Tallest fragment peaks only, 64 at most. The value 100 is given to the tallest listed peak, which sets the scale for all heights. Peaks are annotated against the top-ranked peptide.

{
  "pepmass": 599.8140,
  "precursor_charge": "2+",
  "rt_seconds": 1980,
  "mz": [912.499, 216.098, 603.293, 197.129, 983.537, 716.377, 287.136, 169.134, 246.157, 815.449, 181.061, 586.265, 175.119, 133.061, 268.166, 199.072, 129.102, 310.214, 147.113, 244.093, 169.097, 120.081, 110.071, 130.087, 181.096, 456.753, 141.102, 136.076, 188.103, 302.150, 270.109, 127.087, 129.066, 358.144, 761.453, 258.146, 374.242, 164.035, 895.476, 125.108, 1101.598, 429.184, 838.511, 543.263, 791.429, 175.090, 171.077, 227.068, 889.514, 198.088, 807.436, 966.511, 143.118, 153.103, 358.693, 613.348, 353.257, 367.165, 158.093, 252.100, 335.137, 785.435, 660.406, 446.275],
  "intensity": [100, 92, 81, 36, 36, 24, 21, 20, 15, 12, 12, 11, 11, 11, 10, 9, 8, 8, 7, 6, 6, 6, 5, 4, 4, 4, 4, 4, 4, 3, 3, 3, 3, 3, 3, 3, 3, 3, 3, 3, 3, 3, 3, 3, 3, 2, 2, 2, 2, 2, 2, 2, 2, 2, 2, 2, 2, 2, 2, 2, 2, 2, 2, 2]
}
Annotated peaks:
175.12: y1 +R
246.16: y2 +A
603.29: y5 +PME
302.15: y5++
716.38: y6 +I
358.69: y6++
815.45: y7 +V
912.50: y8 +P
456.75: y8++
983.54: y9 +A
216.10: b2 +SQ
287.14: b3 +A
158.09: y1-NH3
586.27: y5-NH3
895.48: y8-NH3
966.51: y9-NH3
198.09: b2-H2O
199.07: b2-NH3
270.11: b3-NH3
367.17: b4-NH3
188.10: a2
141.10: internal AP-CO
169.10: internal AP
169.13: internal PV-CO
197.13: internal PV
268.17: internal APV
310.21: internal PVI
358.14: internal PME
429.18: internal PMEA
Proposed sequence: SQAPVIPMEAR
ID confidence: 99%
Formula: C51H87N15O16S | Calculated mass: 1197.6176 Da | Precursor error: -3.5 ppm | Explained intensity: 81% | Cleavages seen: 7 of 10 | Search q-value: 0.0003

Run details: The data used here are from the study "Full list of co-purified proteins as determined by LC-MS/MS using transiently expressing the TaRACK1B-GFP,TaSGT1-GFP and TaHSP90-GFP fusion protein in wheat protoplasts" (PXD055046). In terms of species, the sample is from Triticum aestivum. Enzyme used for proteolysis: trypsin. Fragmentation technique: HCD.